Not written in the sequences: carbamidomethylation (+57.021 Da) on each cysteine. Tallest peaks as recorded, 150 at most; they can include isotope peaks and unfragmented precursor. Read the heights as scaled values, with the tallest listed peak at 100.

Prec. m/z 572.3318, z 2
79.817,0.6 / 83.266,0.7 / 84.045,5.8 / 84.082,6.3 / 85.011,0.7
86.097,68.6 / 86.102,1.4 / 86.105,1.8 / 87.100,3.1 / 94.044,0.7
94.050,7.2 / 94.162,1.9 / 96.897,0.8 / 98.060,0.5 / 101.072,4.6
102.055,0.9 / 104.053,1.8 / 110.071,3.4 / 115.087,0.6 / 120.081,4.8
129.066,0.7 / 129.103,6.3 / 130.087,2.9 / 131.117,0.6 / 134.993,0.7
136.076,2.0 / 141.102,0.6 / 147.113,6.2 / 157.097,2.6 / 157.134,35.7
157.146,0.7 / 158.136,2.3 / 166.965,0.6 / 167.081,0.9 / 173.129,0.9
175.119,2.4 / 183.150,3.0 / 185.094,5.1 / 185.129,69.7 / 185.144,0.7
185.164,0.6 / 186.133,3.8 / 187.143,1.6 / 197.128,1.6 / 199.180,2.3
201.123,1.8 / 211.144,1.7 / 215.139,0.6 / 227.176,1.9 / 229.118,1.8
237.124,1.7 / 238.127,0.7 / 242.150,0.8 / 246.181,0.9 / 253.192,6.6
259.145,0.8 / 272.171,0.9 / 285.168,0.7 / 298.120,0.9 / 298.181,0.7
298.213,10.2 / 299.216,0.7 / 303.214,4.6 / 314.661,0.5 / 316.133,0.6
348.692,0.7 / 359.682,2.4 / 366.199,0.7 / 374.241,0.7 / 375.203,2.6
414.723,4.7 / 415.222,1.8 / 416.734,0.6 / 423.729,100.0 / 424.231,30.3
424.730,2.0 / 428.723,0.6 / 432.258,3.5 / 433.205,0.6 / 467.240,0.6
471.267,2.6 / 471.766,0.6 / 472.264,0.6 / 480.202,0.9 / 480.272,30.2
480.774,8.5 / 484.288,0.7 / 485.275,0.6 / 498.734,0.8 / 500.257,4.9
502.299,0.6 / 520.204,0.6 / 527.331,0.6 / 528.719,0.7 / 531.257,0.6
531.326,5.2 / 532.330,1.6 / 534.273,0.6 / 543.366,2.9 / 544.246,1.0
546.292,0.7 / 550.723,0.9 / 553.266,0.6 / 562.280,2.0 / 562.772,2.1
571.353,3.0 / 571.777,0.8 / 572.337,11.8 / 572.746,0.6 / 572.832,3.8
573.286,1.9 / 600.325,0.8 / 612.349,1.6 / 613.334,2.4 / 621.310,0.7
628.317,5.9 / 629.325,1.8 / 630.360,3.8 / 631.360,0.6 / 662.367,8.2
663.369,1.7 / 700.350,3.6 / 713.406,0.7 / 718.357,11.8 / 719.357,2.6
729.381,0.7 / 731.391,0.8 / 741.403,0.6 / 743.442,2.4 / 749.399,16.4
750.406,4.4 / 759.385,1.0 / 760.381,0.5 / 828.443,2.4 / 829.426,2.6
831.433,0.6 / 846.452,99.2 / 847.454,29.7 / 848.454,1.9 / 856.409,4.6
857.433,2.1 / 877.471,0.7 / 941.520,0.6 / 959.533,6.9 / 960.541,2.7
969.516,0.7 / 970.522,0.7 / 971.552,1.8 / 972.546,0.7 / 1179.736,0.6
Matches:
#1 ALLPSMVERK (almost certain)
Calculated mass: 1142.6482 Da
Mass error: +0.8 ppm
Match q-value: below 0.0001
Source protein: Dehydrogenase/reductase SDR family member 7B (Dhrs7b, Q99J47)
Location: 174-183
Species: Mus musculus
Order not fixed by the main ion series: A1-L2
Assignments: y7(2+) at 423.73; y7 at 846.45; b2 at 185.13; immonium L/I at 86.10; a2 at 157.13; y7(2+) 13C at 424.23; y8(2+) at 480.27; y7 13C at 847.45; y6 at 749.40; b3 at 298.21; y8(2+) 13C at 480.77; y5 at 662.37; y8 at 959.53; immonium K-NH3 at 84.08; y1-H2O at 129.10; y1 at 147.11; immonium E-H2O at 84.05; y4 at 531.33; int. PS at 185.09; y7-H2O(2+) at 414.72; y2 at 303.21; y6 13C at 750.41; b2 13C at 186.13; int. PSMVER at 700.35; y3 at 432.26; immonium L/I 13C at 87.10; int. LP-CO at 183.15; y1-NH3 at 130.09; y8 13C at 960.54; int. PS-CO at 157.10; y6(2+) at 375.20; y8-H2O(2+) at 471.27; y7-NH3 at 829.43; y7-H2O at 828.44; b6 at 613.33; a2 13C at 158.14; int. LL-CO at 199.18; y7(2+) 13C2 at 424.73; int. LL at 227.18; y7 13C2 at 848.45; int. VE-CO at 201.12; int. VE at 229.12; y7-H2O(2+) 13C at 415.22; immonium M at 104.05; y5 13C at 663.37; int. LP at 211.14; y4 13C at 532.33; int. PSMVE at 544.25; int. PS-H2O at 167.08; immonium E at 102.06; int. PSM-H2O at 298.12; y6-H2O at 731.39; b3 13C at 299.22; y6-H2O(2+) at 366.20; y8-H2O(2+) 13C at 471.77; int. PSM at 316.13; y8-H2O at 941.52; y8-H2O(2+) 13C2 at 472.26

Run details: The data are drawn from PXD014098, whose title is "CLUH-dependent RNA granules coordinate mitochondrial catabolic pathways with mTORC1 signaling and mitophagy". This sample is of Mus musculus origin. Conditions of this sample: material: primary hepatocytes; genotype: liver-specific Cluh knockout. Digestion: trypsin. Instrument = Q Exactive; fragmentation = HCD.